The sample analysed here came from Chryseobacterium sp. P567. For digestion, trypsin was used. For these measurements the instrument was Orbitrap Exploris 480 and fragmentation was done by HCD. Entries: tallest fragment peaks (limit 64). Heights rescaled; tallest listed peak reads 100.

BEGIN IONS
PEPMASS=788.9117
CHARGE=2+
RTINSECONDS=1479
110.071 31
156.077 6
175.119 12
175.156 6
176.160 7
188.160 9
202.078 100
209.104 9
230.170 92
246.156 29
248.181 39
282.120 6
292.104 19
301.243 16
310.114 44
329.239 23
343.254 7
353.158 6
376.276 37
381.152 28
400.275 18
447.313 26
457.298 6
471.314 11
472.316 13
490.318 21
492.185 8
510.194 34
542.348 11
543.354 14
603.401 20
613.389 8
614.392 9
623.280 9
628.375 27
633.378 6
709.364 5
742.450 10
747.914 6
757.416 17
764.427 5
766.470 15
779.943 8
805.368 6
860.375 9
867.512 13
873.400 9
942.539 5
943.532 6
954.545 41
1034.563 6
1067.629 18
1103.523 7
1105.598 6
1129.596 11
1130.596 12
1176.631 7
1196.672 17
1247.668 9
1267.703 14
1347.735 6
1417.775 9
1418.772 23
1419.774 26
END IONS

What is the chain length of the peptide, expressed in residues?
12 residues long.

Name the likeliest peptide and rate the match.
GDHAEISTYLNK[TMT6plex]
ID confidence: 99%

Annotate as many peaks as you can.
y(1): 376.276
y(2): 490.318
y(3): 603.401
y(4): 766.470
y(5): 867.512
y(6): 954.545
y(7): 1067.629
y(8): 1196.672
y(9): 1267.703
b(3): 310.114
b(4): 381.152
b(5): 510.194
b(6): 623.280
b(3)-H2O: 292.104
b(5)-H2O: 492.185
a(3): 282.120
a(4): 353.158
imm(H): 110.071
cleaved tag: 230.170

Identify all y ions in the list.
y1, y2, y3, y4, y5, y6, y7, y8 and y9.